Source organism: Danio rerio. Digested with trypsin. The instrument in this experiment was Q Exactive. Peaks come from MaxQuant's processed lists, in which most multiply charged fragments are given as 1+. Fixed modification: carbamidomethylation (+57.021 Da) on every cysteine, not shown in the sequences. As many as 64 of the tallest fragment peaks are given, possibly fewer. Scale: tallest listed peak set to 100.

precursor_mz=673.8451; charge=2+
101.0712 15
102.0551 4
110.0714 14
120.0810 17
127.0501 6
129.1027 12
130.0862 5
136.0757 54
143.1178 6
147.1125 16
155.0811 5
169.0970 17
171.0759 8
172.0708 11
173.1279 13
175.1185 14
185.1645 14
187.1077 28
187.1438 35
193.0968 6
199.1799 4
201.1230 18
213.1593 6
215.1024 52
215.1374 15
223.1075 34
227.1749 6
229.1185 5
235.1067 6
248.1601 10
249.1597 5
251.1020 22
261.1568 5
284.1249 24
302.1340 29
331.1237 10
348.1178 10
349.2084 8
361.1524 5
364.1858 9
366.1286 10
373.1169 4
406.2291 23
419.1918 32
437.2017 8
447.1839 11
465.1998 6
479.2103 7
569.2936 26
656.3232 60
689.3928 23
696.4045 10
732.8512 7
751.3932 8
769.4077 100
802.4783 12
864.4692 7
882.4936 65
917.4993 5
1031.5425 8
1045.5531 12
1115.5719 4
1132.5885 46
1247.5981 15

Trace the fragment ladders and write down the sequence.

Taking the precursor at m/z 673.8451 with its charge of 2+, we get a neutral mass of 1345.676 Da.

y ladder from the C-terminus, baseline water + proton = 19.018:
y1 147.1125: +128.0947 = K
y2 248.1601: +101.0476 = T
y3 349.2084: +101.0483 = T
y4 406.2291: +57.0207 = G
y5 569.2936: +163.0645 = Y
y6 656.3232: +87.0296 = S
y7 769.4077: +113.0845 = L/I
y8 882.4936: +113.0859 = L/I
y9 1045.5531: +163.0595 = Y
y10 1132.5885: +87.0354 = S
MH+ exceeds the last y ion by 214.09, corresponding to possibly D + V (order not shown)

b ladder (N-terminus first), start = proton (1.007):
b2 215.1024: +214.0951 = possibly D + V (order not shown)
b3 302.1340: +87.0316 = S
b4 465.1998: +163.0658 = Y

Putting the steps together: [214.0951 Da]SYLLSYGTTK. This is not a full sequence. Any L could be I.

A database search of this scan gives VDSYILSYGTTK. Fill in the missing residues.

VD weighs 214.095, for the gap of 214.0951.
The whole peptide comes to 1345.677 Da, against 1345.676 measured.

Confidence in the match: near certain, 99%
Marked peaks: 769.4077: y7; 882.4936: y8; 656.3232: y6; 136.0757: immonium Y; 215.1024: b2; 1132.5885: y10; 223.1075: int. SY-CO; 302.1340: b3; 187.1077: a2; 569.2936: y5; 284.1249: b3-H2O; 406.2291: y4; 251.1020: int. SY; 201.1230: int. LS; 147.1125: y1; 173.1279: int. LS-CO; 1045.5531: y9; 129.1027: y1-H2O; 447.1839: b4-H2O; 366.1286: int. DSY; 348.1178: int. DSY-H2O; 248.1601: y2; 364.1858: int. SYI; 349.2084: y3; 751.3932: y7-H2O; 437.2017: a4; 479.2103: int. DSYI; 227.1749: int. IL; 465.1998: b4; 130.0862: y1-NH3; 199.1799: int. IL-CO